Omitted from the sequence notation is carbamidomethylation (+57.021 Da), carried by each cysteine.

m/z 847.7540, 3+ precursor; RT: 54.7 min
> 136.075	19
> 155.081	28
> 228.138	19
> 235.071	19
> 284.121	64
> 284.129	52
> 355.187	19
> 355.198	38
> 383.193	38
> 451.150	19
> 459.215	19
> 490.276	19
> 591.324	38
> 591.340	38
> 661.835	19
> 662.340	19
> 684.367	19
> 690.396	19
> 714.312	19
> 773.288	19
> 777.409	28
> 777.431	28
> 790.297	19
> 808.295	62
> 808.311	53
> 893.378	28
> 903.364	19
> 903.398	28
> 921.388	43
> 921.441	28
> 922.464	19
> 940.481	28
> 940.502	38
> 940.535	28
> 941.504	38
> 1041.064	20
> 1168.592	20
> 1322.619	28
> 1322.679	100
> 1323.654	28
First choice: ISM[Oxidation]SEEDLLNAPGEVYSVTLTEK, 0.90
Modified residues: oxidation on M3; Monoisotopic mass: 2540.2204 Da; Intensity explained: 54%; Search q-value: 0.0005; Measured neutral mass: 2540.240 Da
Identified fragments:
* 490.276 = y4
* 591.340 = y5
* 690.396 = y6
* 777.431 = y7
* 940.502 = y8
* 1168.592 = y10
* 1322.679 = y12
* 661.835 = y12(2+)
* 808.311 = b7
* 921.388 = b8
* 922.464 = y8-H2O
* 790.297 = b7-H2O
* 903.364 = b8-H2O
* 893.378 = a8
* 284.121 = int. PGE
* 383.193 = int. PGEV
* 451.150 = int. SM[Oxidation]SE
* 136.075 = imm Y
* 662.340 = y12(2+) isotope
* 941.504 = y8 isotope

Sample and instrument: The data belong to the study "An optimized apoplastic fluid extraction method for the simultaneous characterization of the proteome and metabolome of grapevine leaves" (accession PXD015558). Biological source: Vitis vinifera. Experimental condition: material: leaf apoplastic fluid; extract: apoplastic proteins, methanol/ammonium acetate precipitated, in-gel trypsin digest. Proteolytic enzyme: trypsin. The measurements were made on TripleTOF 6600.